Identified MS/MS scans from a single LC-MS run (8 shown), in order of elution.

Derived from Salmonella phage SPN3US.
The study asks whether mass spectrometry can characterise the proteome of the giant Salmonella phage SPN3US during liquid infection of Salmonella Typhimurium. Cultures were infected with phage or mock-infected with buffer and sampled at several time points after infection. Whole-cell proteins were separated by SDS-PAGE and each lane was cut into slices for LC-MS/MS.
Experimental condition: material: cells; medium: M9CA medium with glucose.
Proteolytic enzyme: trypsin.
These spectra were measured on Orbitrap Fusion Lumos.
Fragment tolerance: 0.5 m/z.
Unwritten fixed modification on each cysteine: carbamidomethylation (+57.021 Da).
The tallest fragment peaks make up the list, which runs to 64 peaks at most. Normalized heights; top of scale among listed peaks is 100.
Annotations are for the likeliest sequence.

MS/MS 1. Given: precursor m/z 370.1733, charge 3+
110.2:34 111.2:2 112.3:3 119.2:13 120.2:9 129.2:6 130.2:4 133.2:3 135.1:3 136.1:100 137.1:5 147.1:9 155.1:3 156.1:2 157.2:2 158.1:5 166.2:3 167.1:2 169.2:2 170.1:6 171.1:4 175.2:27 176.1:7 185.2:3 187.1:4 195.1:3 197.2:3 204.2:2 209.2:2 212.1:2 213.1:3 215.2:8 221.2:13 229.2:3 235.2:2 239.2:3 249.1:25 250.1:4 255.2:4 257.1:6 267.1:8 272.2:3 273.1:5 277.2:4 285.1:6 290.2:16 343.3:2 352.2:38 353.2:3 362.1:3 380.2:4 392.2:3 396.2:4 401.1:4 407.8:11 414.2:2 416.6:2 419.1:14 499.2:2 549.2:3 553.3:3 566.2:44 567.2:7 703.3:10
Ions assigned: imm Y 136.1 | y4 566.2 | y5++ 352.2 | imm H 110.2 | y1 175.2 | a2 249.1 | y2 290.2 | y3 419.1 | y6-H2O++ 407.8 | y5 703.3 | y4 isotope 567.2 | b2 277.2 | y6++ 416.6
Ranked matches:
* YLEHFEDR	near certain, 99%

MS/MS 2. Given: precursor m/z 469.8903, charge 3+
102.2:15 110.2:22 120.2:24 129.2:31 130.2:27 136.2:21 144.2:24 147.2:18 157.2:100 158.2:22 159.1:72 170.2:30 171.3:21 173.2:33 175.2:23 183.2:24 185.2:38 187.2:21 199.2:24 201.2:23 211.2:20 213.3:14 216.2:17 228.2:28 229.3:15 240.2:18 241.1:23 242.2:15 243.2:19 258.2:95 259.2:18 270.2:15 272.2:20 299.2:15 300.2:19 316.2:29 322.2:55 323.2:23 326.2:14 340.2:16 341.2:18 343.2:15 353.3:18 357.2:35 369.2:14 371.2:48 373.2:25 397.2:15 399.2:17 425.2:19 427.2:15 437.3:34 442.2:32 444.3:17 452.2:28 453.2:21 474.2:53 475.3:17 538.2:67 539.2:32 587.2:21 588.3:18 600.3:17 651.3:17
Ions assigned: a2 or y1-H2O 157.2 | imm W 159.1 | y4 538.2 | y2 322.2 | b3 371.2 | b2 185.2 | y3 437.3 | y4 isotope 539.2 | y1 175.2 | b3-H2O 353.3 | y5 651.3 | a3 343.2 | y5++ 326.2
Ranked matches:
* AIWEQELTDM[Oxidation]R	near certain, 99%

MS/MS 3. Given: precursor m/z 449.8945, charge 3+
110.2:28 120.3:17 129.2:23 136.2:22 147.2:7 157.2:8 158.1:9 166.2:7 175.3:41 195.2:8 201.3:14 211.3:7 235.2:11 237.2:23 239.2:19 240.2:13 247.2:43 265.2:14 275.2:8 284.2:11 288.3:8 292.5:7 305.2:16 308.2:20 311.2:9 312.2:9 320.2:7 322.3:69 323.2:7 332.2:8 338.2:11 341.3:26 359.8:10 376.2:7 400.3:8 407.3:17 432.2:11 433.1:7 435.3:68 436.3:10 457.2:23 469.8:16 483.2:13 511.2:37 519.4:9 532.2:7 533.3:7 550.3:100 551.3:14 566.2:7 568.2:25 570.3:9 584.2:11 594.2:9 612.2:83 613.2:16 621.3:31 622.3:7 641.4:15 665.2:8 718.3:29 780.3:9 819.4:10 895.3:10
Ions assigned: y4 550.3 | y2 322.3 | y3 435.3 | y1 175.3 | b4-H2O 511.2 | y5 621.3 | y6 718.3 | imm H 110.2 | b8++ 457.2 | imm Y 136.2 | imm F 120.3 | y2-NH3 305.2 | a2 or b4++ 265.2 | y4 isotope 551.3 | y7 819.4 | y6++ 359.8 | y3 isotope 436.3 | b7-H2O 780.3 | y5++ 311.2 | y1-NH3 158.1 | y1-H2O 157.2 | b2-H2O 275.2 | y4-NH3 533.3 | y5 isotope 622.3 | y4-H2O 532.2
Ranked matches:
* EYVHTPADLFR	near certain, 99%

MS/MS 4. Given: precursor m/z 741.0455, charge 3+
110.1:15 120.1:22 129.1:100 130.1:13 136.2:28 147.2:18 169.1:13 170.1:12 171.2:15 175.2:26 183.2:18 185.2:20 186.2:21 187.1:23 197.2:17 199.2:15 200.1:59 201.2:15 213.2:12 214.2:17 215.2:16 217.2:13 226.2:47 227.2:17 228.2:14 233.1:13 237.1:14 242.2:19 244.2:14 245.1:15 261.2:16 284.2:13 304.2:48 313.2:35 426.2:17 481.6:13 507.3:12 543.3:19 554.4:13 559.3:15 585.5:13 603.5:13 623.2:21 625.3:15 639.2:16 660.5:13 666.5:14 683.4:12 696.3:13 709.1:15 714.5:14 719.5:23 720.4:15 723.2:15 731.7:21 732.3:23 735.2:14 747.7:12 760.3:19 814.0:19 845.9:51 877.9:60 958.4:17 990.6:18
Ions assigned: y14++ 877.9 | y2 304.2 | imm Y 136.2 | y1 175.2 | imm F 120.1 | y5 623.2 | b12++ 731.7 | b2 242.2 | y6 760.3 | y16++ 990.6 | a2 214.2 | imm H 110.1 | p-H2O+++ 735.2
Ranked matches:
* KLPKPYVM[Oxidation]LFDLHGM[Oxidation]DER	very likely, 90%

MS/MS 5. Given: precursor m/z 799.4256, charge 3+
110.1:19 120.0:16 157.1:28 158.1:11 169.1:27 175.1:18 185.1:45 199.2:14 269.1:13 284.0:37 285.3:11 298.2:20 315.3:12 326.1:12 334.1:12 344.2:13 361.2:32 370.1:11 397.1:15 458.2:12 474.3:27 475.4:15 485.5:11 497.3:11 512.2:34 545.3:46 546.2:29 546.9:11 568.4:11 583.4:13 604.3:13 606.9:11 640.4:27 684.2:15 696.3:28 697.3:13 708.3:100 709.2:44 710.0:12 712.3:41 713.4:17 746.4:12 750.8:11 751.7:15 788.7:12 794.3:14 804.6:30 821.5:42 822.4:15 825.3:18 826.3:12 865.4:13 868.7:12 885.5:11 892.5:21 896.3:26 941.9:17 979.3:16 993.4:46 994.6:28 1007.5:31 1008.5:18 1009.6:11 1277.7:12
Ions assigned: y6 708.3 | y5 545.3 | b2 185.1 | y6 isotope 709.2 | y7 821.5 | y3 361.2 | y9 1007.5 | a2 or y1-H2O 157.1 | y4 474.3 | y8 892.5 | b3 298.2 | imm H 110.1 | y1 175.1 | y9 isotope 1008.5 | y7 isotope 822.4 | b7 794.3 | y3-NH3 344.2 | b8 865.4 | b16++ 788.7 | b10++ 497.3
Ranked matches:
* AIIPVHYAGAPADLDAIYALGER	near certain, 99%

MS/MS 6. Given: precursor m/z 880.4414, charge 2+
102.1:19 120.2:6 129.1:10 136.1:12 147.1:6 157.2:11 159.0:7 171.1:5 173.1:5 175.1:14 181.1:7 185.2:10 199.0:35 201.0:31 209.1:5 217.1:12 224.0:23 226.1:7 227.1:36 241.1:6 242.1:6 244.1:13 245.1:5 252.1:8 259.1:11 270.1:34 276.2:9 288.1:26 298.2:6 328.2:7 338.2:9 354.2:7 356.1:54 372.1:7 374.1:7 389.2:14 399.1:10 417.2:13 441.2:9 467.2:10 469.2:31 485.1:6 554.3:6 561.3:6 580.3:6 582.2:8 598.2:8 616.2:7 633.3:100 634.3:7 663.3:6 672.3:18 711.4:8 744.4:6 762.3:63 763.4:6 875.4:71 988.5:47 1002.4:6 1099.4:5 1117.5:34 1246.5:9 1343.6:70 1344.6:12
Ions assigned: y5 633.3 | y7 875.4 | y11 1343.6 | y6 762.3 | y8 988.5 | b2-H2O 199.0 | b3-H2O 270.1 | y9 1117.5 | b3 288.1 | a1 102.1 | y11++ 672.3 | y3 389.2 | y1 175.1 | b4 417.2 | b2 217.1 | y11 isotope 1344.6 | y2-NH3 259.1 | y1-H2O 157.2 | b4-H2O 399.1 | y2 276.2 | y10 1246.5 | y5-NH3 616.2 | y3-NH3 372.1 | y5 isotope 634.3 | y11-H2O++ 663.3 | y6 isotope 763.4 | imm F 120.2 | y6-H2O 744.4
Ranked matches:
* ESAEPEELIEPFLTR	near certain, 99%

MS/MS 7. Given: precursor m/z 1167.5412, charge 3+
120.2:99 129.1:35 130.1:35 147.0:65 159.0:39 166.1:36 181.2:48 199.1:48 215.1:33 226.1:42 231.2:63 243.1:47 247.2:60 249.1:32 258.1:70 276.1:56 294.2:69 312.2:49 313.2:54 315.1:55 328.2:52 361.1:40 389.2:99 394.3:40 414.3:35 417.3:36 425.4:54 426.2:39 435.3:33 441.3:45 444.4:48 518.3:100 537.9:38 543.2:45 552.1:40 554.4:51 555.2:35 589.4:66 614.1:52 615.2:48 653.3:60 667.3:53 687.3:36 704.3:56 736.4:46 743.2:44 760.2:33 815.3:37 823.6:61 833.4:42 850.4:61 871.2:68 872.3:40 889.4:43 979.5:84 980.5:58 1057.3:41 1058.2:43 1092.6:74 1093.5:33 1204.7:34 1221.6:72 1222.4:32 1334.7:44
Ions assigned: y4 518.3 | y3 389.2 | imm F 120.2 | y8 979.5 | y9 1092.6 | y10 1221.6 | y5 589.4 | y1 147.0 | y7 850.4 | y8 isotope 980.5 | y2 276.1 | y6 736.4 | b5-H2O 543.2 | y11 1334.7 | b8 889.4 | b2-H2O 226.1 | imm W 159.0 | y1-H2O 129.1 | y9 isotope 1093.5 | b7 760.2 | y10 isotope 1222.4
Ranked matches:
* ENSDDAQEWQTGTFVM[Oxidation]PTLIELENFAELEK	very likely, 90%

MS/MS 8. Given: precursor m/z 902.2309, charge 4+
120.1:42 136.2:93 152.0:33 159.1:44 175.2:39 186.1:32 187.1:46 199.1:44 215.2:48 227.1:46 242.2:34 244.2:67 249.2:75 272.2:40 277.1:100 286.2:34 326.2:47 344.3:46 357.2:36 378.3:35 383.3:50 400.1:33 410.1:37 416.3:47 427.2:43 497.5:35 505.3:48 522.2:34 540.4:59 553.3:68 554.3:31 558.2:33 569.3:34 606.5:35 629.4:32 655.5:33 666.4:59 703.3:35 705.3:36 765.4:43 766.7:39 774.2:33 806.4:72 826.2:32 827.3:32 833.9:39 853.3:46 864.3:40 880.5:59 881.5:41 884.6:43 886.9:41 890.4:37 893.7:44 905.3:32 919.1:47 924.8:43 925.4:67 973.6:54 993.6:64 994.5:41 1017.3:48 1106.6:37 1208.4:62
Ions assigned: imm Y 136.2 | y4 553.3 | y8 993.6 | y21++ 1208.4 | y7 880.5 | y5 666.4 | y16++ 973.6 | y3 416.3 | b4 344.3 | b2 159.1 | y6 765.4 | imm F 120.1 | y8 isotope 994.5 | y7 isotope 881.5 | y1 175.2 | y9 1106.6 | y4 isotope 554.3
Ranked matches:
* GTGQTLYILDEPTTGLHFADIQQLLDVLHQLR	near certain, 99%